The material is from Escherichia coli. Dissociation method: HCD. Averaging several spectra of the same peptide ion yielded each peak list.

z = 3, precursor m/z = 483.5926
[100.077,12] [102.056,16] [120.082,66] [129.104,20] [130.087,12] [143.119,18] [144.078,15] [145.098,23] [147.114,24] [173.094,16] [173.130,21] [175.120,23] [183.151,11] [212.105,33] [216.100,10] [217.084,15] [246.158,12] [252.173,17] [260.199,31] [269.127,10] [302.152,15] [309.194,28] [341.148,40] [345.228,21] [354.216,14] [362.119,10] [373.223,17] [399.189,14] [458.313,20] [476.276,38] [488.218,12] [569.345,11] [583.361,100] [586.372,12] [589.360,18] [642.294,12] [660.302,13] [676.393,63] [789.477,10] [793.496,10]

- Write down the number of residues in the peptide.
  Length: 13 residues.

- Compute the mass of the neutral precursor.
  The value is 1447.756 Da, the product of (m/z − 1.00728) and 3.

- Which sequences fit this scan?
  1. ATFPNELSLSELK: near certain

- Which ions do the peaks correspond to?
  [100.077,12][none] [102.056,16][Imm-E] [120.082,66][Imm-F] [129.104,20][y1-H2O] [130.087,12][y1-NH3] [143.119,18][none] [144.078,15][none] [145.098,23][a2] [147.114,24][y1] [173.094,16][b2] [173.130,21][none] [175.120,23][none] [183.151,11][none] [212.105,33][internal PN] [216.100,10][none] [217.084,15][internal SE] [246.158,12][none] [252.173,17][none] [260.199,31][y2] [269.127,10][none] [302.152,15][b3-H2O] [309.194,28][none] [341.148,40][internal PNE] [345.228,21][none] [354.216,14][none] [362.119,10][none] [373.223,17][none] [399.189,14][none] [458.313,20][none] [476.276,38][y4] [488.218,12][internal FPNE] [569.345,11][none] [583.361,100][none] [586.372,12][none] [589.360,18][y5] [642.294,12][b6-H2O] [660.302,13][b6] [676.393,63][y6] [789.477,10][y7] [793.496,10][none]